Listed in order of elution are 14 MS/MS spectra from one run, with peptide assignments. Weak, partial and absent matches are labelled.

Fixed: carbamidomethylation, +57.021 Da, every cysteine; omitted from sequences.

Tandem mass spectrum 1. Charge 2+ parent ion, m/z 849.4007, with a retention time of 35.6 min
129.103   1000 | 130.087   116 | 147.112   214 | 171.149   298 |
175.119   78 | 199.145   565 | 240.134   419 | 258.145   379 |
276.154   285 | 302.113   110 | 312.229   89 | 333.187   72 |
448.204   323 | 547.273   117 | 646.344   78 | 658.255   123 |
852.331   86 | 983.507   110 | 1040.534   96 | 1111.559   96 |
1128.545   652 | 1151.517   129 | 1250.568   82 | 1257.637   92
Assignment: FN(-nh3)GGNNAGHTVVVGDEK, 50%; or FNGGN(-nh3)NAGHTVVVGDEK, 10%; or FNGGNN(-nh3)AGHTVVVGDEK, 10%
Ion assignments under the best match:
ion	m/z
y1-H2O	129.103
y1-NH3	130.087
y1	147.112
int(VV-CO)	171.149
int(VV)	199.145
y2-H2O	258.145
y2	276.154
b3	302.113
y4	448.204
y5	547.273
y6	646.344
b7	658.255
b9	852.331
y9	983.507
y10	1040.534
y11	1111.559
b12	1151.517
b13	1250.568

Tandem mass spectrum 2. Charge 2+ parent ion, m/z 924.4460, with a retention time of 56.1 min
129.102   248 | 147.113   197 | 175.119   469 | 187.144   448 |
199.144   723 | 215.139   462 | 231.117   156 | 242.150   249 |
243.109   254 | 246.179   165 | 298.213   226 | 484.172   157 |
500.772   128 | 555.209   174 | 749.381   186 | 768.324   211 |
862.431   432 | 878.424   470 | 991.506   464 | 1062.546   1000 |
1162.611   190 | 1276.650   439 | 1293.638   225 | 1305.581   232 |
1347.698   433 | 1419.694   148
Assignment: QNEEAN(deam)VALETATEATR, 65%; or QNEEANVALETATEATR at M+1, 25%
Ion assignments under the best match:
ion	m/z
y1	175.119
b2	243.109
b4-NH3	484.172
b5-NH3	555.209
y7	749.381
b7-H2O	768.324
y8	878.424
y9	991.506
y10	1062.546
y12	1276.650

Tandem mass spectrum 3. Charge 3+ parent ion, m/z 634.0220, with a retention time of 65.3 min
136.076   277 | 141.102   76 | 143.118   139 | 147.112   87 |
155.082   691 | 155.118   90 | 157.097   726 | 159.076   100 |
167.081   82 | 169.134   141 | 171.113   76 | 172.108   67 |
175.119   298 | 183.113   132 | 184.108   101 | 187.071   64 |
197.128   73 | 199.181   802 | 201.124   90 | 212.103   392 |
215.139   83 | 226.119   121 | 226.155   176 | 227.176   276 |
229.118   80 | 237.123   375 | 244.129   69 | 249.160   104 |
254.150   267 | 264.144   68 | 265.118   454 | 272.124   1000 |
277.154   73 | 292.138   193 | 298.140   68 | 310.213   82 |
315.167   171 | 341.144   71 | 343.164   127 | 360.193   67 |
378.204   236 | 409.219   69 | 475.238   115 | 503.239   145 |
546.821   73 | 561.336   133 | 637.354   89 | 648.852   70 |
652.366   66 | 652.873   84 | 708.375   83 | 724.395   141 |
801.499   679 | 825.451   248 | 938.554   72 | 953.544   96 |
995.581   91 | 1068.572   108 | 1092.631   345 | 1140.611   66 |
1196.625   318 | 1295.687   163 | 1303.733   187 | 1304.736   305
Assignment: LLTYIVGADKTYTATIR at M+1, 99%
Stretches of unproven order: T3-I5, G7-A8, T13-I16
Ion assignments:
ion	m/z
immonium Y	136.076
y1	175.119
a2	199.181
b2	227.176
b3-H2O	310.213
int(ADK)	315.167
int(VGAD)	343.164
int(LTY-H2O)	360.193
int(LTY)	378.204
y5	561.336
y6	724.395
y7	825.451
y8	953.544
y9	1068.572
y11	1196.625
y12	1295.687

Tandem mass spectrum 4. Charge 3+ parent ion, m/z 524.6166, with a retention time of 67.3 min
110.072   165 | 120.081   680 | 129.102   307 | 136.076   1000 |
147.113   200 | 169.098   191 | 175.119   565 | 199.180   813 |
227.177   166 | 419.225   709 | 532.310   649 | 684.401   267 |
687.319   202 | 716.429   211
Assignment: IIEDDTPAALIGGTGK at M+1, 90%
Stretches of unproven order: E3-T6, P7-A8, A9-L10, G12-G15
Ion assignments:
ion	m/z
y1-H2O	129.102
y1	147.113
int(PA)	169.098
a2	199.180
b2	227.177
y5	419.225
y6	532.310
b6	687.319
y8	716.429

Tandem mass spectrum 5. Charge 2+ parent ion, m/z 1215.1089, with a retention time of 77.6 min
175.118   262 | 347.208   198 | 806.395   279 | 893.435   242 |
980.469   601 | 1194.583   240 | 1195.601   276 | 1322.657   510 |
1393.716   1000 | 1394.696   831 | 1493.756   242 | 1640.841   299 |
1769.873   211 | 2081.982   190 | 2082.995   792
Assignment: KFAPSEEFVAQTISSPELYER at M+1, 85%
Stretches of unproven order: K1-A3, P4-V9, T12-I13, P16-E20
Ion assignments:
ion	m/z
y1	175.118
b3	347.208
y6	806.395
y7	893.435
y8	980.469
y10	1194.583
y11	1322.657
y12	1393.716
y18	2081.982
y18 iso1	2082.995

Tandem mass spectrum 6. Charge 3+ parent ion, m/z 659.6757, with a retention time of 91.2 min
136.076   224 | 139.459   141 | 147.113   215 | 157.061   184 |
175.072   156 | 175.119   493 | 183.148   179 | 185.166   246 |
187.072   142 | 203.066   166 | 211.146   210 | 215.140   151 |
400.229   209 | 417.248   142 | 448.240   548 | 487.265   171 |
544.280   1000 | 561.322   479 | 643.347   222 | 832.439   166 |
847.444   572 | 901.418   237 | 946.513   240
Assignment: M(ox)NAALVDGEIVGFVGSGPAR at M+1, 85%
Stretches of unproven order: M1-I10, G12-F13, G17-A19
Ion assignments:
ion	m/z
y1	175.119
int(GE)	187.072
y4	400.229
int(IVGF)	417.248
y5	487.265
y6	544.280
y7	643.347
y9	847.444
y10	946.513

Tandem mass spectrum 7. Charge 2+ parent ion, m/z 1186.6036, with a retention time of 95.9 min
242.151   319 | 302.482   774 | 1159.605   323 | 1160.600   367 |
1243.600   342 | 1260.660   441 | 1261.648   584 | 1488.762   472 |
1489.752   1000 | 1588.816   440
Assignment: AAVEGLDEVDLTSQ(deam)DVAIEIQR, 30%; or AAVEGLDEVDLTSQDVAIEIQ(deam)R, 25%
Ion assignments under the best match:
ion	m/z
b3	242.151
y10	1159.605
y10 iso1	1160.600
y11-NH3	1243.600
y11	1260.660
y13	1488.762

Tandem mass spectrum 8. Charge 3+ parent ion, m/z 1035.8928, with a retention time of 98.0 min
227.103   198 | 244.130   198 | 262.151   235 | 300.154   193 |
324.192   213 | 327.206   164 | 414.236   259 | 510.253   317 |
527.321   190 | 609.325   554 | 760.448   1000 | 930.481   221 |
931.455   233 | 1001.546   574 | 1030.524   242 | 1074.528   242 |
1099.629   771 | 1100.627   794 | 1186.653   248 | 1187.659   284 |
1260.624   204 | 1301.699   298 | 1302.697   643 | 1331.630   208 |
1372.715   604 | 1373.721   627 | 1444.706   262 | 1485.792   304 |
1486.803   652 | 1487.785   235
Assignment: VADKIEAGM(ox)VYVNLVLADSPELPFGGVKR at M+2, 85%
Stretches of unproven order: V1-K4, E6-M9, Y11-V15, P20-L22, P23-R29
Ion assignments:
ion	m/z
int(LAD)	300.154
int(VNL)	327.206
b4	414.236
b5	527.321
y7	760.448
b9	931.455
b10	1030.524
y10	1099.629
y10 iso1	1100.627
y11	1186.653
y11 iso1	1187.659
y12	1301.699
y12 iso1	1302.697
y13	1372.715
y13 iso1	1373.721
y14	1485.792
y14 iso1	1486.803

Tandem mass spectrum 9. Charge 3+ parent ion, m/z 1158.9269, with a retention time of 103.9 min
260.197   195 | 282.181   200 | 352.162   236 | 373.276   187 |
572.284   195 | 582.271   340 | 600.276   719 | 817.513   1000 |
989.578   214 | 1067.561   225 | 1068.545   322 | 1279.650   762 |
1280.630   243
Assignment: HVDTFPGLTVPDPSYHGASYTAAVGDPLAYIIK at M+2, 90%
Stretches of unproven order: H1-D3, T4-F5, P6-V10, P11-D12, P13-V24, G25-D26, P27-Y30, I32-K33
Ion assignments:
ion	m/z
y2	260.197
int(PLA)	282.181
b3	352.162
y3	373.276
a5	572.284
b5-H2O	582.271
b5	600.276
y7	817.513
y9	989.578
b10	1067.561
b12	1279.650

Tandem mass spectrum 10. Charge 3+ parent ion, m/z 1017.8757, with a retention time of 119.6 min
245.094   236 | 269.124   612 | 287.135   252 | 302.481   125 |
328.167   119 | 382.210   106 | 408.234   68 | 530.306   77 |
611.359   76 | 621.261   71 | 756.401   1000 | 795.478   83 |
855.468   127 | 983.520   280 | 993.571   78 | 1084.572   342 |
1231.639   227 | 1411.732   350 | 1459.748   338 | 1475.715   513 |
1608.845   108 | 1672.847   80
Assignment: AQSIPMVVALIAGQPVPM(ox)FTGAVPEQQVR at M+1, 60%; or AQSIPM(ox)VVALIAGQPVPMFTGAVPEQQVR at M+1, 20%; or AQSIPMVVALIAGQ(deam)PVPM(ox)FTGAVPEQQVR, 5%
Ion assignments under the best match:
ion	m/z
int(PM(ox))	245.094
b3-H2O	269.124
b3	287.135
int(PMV)	328.167
b4-H2O	382.210
y4	530.306
int(PMVVAL)	611.359
y6	756.401
y7	855.468
y9	983.520
y10	1084.572
y11	1231.639
y13-CH4SO	1411.732
y13	1475.715

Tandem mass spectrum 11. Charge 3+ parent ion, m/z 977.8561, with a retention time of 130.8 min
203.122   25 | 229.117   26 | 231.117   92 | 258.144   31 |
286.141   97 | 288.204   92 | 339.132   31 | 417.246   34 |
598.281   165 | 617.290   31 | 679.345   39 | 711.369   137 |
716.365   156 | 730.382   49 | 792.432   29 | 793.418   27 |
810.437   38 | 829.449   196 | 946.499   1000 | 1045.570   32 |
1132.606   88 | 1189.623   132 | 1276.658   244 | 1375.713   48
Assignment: VMVESGLLPAGSLQLVSGSVPDLFDELR at M+3, 90%
Stretches of unproven order: V1-M2, V3-L7, P9-D22, F24-D25, L27-R28
Ion assignments:
ion	m/z
a2	203.122
b2	231.117
int(SGL)	258.144
y2	288.204
y3	417.246
y5	679.345
b7	716.365
y6	792.432
b8	829.449

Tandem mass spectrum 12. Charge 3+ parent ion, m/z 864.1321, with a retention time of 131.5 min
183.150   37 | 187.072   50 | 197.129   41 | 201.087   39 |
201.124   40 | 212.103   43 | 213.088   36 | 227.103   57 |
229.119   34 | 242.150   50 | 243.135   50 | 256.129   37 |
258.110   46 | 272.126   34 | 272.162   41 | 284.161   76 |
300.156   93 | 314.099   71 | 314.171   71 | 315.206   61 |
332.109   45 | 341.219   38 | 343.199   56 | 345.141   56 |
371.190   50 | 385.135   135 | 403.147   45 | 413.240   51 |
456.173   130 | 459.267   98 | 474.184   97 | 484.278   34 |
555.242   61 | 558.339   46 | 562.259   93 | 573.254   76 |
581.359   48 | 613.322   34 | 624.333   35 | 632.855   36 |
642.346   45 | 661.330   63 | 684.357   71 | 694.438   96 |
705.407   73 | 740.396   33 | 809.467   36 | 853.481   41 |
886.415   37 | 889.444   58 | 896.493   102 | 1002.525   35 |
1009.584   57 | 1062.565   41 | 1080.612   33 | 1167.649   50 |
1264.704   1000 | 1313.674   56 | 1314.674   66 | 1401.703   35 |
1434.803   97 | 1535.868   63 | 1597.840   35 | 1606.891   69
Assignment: DAILEAAVPLPVSPDVLDIVGTGGDR at M+1, 90%
Stretches of unproven order: D1-A2, E5-A6, V8-S13, P14-V16, D18-I19, G21-R26
Ion assignments:
ion	m/z
b2	187.072
a3	272.162
b3	300.156
b4	413.240
y6	562.259
b6	613.322
y7	661.330
b7	684.357
y9	889.444
y10	1002.525
y13	1313.674
y13 iso1	1314.674

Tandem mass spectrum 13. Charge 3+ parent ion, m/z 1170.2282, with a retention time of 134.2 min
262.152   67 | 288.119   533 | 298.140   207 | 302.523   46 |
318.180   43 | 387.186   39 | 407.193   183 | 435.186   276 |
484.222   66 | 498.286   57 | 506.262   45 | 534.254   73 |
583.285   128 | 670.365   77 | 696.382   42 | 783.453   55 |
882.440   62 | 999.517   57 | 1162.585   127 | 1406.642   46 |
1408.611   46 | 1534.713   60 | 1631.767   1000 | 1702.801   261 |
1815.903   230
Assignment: TDAFVSDLFDPAEWVLAPGAEDYTDITAHVSR, 90%
Stretches of unproven order: T1-A3, S6-E13, W14-V15, G19-A20, E21-D22, T24-D25, T27-A28, H29-V30, S31-R32
Ion assignments:
ion	m/z
y2	262.152
b3	288.119
int(PAE)	298.140
int(AFV)	318.180
a4	407.193
b4	435.186
int(PAEW)	484.222
y4	498.286
a5	506.262
b5	534.254
int(PAEWV)	583.285
y6	670.365
y7	783.453
y9	999.517
y10	1162.585
y12	1406.642
b13	1408.611
y14	1534.713
y15	1631.767
y16	1702.801
y17	1815.903

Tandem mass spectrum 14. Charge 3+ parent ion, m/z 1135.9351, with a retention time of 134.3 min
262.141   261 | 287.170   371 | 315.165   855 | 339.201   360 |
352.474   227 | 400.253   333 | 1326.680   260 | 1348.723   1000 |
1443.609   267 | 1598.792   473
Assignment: ASGVIPQISIIM(ox)GPAAGGAVYSPALTDFVIMVDK at M+1, 55%
Ion assignments:
ion	m/z
y2	262.141
a4	287.170
b4	315.165
int(IPQ)	339.201
y12	1348.723
y14	1598.792

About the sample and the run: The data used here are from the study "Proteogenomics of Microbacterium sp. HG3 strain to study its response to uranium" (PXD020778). Species: Microbacterium sp. Experimental condition: strain: HG3. Cleavage enzyme: trypsin. Instrument used: Q Exactive HF.